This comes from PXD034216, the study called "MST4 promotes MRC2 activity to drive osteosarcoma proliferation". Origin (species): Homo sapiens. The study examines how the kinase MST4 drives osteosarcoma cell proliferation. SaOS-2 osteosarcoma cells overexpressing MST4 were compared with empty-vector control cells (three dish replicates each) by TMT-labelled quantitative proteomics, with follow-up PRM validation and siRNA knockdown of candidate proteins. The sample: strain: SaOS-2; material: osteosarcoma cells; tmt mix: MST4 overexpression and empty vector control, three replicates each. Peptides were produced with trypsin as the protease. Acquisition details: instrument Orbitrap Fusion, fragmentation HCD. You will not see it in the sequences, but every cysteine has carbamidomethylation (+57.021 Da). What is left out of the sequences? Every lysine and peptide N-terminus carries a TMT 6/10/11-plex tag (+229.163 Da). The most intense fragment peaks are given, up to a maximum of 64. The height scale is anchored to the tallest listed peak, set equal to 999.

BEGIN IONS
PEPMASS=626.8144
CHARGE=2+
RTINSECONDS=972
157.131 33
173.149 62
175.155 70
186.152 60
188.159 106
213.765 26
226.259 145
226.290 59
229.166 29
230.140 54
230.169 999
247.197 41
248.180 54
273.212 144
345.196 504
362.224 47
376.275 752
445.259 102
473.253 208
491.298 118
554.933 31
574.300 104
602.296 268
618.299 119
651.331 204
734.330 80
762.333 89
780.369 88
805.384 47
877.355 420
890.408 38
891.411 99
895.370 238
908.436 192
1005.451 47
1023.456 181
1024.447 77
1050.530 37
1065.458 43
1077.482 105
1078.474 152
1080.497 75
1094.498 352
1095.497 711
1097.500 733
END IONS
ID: DAGECN(+0.98)K, probability 0.99
Mods: deamidation on N6
Bond coverage: 5 of 6
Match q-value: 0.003
Observed mass: 1251.614 Da
Order not fixed by the main ion series: A2-G3
Ion assignments: 230.169 (intact tag), 345.196 (b(1)), 376.275 (y(1)), 445.259 (a(3)), 473.253 (b(3)), 491.298 (y(2)), 574.300 (a(4)), 602.296 (b(4)), 618.299 (precursor-NH3²⁺), 651.331 (y(3)), 734.330 (a(5)), 762.333 (b(5)), 780.369 (y(4)), 877.355 (b(6)), 891.411 (y(6)-NH3), 908.436 (y(6))